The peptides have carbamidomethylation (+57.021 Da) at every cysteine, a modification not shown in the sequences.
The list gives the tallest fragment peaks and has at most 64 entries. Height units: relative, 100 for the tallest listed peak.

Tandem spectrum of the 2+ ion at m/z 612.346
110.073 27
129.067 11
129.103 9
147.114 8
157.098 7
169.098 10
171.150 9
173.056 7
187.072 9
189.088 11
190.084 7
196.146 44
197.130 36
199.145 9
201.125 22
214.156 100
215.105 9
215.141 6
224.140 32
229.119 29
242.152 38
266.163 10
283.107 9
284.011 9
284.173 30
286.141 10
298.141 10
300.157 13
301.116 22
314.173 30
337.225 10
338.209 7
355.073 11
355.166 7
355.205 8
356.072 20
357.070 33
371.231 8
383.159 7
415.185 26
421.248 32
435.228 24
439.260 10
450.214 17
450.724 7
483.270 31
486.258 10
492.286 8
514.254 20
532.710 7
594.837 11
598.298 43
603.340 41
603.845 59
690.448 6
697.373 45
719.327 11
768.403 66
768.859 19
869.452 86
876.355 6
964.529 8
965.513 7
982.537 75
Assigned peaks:
214.156 → a2
869.452 → y8
982.537 → y9
768.403 → y7
603.845 → p-H2O^2+ M+1
697.373 → y6
598.298 → y5
603.340 → p-H2O^2+
242.152 → b2
197.130 → LT-H2O internal
224.140 → b2-H2O
483.270 → y4
284.173 → y2
110.073 → imm. H
435.228 → y8^2+
439.260 → b4-NH3
266.163 → y2-H2O
337.225 → b3-H2O
286.141 → AVD internal
215.105 → VD internal
129.103 → y1-H2O
147.114 → y1
964.529 → y9-H2O
338.209 → b3-NH3
965.513 → y9-NH3
215.141 → LT internal
Putative peptide: QILTAVDQAHK
Estimated confidence: 0.99
Runners-up: none close
Share of listed intensity explained: 61%
Backbone bonds with an ion: 8 of 10
Source protein: Phosphoinositide 3-kinase regulatory subunit 4 (PIK3R4, Q99570)
Organism: Homo sapiens
Observed mass: 1222.677 Da
Order not shown by the fragments: Q1-I2, Q8-A9

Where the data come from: This one is from Homo sapiens. MS2 fragmentation method: HCD.